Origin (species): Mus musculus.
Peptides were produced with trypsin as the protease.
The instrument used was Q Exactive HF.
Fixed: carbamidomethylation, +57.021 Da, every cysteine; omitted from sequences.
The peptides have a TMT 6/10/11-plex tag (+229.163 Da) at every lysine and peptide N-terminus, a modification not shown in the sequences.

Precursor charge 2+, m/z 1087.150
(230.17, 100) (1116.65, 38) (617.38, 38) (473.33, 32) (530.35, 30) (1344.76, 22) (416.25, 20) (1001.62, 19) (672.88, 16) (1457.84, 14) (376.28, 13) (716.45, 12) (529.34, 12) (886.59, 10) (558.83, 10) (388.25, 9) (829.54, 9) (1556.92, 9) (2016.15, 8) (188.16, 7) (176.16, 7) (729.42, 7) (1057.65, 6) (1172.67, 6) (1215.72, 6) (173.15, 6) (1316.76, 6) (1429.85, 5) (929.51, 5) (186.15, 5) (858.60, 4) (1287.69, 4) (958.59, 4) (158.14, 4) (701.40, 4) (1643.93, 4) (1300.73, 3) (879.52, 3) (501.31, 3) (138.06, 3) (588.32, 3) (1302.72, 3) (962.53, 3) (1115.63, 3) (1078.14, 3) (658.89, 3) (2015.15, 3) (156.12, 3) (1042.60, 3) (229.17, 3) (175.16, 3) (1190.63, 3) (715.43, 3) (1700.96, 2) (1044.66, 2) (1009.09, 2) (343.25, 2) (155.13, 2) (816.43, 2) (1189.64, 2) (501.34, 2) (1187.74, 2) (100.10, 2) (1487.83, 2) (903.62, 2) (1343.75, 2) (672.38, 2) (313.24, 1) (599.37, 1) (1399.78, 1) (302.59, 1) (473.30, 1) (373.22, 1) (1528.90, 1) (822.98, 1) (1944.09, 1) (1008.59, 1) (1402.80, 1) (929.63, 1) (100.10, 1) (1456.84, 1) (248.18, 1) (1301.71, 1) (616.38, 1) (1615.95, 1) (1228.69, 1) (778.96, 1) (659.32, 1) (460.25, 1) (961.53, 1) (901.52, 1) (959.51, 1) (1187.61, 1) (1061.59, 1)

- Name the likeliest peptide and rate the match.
  WLKDDVELVSGPK
Confidence in the match: 0.99

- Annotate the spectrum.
  230.17 whole tag
1116.65 b5
617.38 y4
473.33 y2
530.35 y3
1344.76 b7
416.25 b1
1001.62 b4
672.88 b7(2+)
1457.84 b8
376.28 y1
716.45 y5
529.34 b2
886.59 b3
388.25 a1
829.54 y6
1556.92 b9
729.42 b8(2+)
1057.65 y8
1172.67 y9
1215.72 b6
1316.76 a7
1429.85 a8
858.60 a3
1287.69 y10
958.59 y7
701.40 internal LKDD
879.52 y12(2+)
588.32 internal KDD
1078.14 parent-H2O(2+)
1700.96 b11
501.34 a2
599.37 y4-H2O
473.30 internal KD
822.98 y11(2+)
778.96 b9(2+)

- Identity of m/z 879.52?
  The peak at m/z 879.52 is y12(2+): the last 12 residues (LKDDVELVSGPK), charge 2+.

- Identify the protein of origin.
  Titin (Ttn, A2ASS6), residues 6251 to 6263.

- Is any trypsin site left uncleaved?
  The peptide has 1, after K3.